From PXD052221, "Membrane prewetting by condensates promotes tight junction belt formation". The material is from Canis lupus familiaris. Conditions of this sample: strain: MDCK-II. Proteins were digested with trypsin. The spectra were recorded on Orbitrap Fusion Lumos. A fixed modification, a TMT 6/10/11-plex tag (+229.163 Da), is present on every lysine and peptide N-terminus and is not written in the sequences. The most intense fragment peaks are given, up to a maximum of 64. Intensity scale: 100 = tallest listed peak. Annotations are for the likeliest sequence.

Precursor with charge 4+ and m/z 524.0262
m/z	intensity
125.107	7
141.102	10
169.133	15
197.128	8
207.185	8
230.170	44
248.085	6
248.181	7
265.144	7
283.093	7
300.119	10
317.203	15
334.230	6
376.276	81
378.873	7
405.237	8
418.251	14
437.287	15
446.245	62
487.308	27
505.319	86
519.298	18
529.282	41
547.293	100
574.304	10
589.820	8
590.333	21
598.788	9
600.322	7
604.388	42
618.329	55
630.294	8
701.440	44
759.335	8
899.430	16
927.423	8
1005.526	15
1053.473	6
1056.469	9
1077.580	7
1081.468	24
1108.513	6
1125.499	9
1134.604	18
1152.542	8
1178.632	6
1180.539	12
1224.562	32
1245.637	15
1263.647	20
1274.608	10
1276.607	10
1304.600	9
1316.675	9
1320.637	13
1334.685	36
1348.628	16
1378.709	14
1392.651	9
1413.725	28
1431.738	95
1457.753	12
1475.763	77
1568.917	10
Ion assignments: no ion series assigned
ID: no reliable match